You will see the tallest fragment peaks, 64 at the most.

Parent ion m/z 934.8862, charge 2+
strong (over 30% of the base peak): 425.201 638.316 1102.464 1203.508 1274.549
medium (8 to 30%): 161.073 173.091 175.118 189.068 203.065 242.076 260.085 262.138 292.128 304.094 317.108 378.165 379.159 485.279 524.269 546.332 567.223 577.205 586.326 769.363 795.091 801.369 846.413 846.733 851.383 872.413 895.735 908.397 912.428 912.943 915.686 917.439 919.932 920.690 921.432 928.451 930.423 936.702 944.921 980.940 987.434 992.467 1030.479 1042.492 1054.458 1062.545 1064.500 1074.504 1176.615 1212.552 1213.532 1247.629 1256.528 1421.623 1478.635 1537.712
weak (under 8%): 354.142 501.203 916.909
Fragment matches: [(262.138, "y2 +DK"), (425.201, "y3 +Y"), (524.269, "y4 +V"), (638.316, "y5 +N"), (801.369, "y6 +Y"), (872.413, "y7 +A"), (987.434, "y8 +D"), (1102.464, "y9 +D"), (1203.508, "y10 +T"), (1274.549, "y11 +A"), (1421.623, "y12 +F"), (1478.635, "y13 +G"), (189.068, "b2 +GM"), (304.094, "b3 +D"), (1256.528, "y11-H2O"), (577.205, "b6-H2O"), (161.073, "a2"), (173.091, "internal AT"), (203.065, "internal DS"), (242.076, "internal DSG-H2O"), (260.085, "internal DSG"), (292.128, "internal SGF"), (378.165, "internal VYD")]
Plausible peptides:
1. GMDSGFATDDAYNVYDK | 0.99
PTMs: none
Molecular formula: C80H113N19O31S
Precursor mass error: +0.4 ppm
Intensity explained: 59%
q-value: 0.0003
Residues whose order the peaks leave open: G1-M2, D16-K17

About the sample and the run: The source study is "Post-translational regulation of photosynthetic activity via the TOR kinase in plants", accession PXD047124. The specimen is from Nicotiana benthamiana. The study asks how TOR kinase regulates the chloroplast ppGpp synthase RSH3. Proteomic runs in Nicotiana benthamiana leaves test proximity labelling of proteins by TurboID-LST8 against a TurboID-YFP control (with or without co-expressed RSH3-GFP, 30 min or 2 h biotin). They also map phosphosites on immunoprecipitated RSH3 N-terminal region-GFP after TOR inhibition with AZD-8055 or a mock control. Conditions of this sample: material: leaf; treatment: vehicle (DMSO). Digest: trypsin. Instrument: Q Exactive; fragmentation: HCD.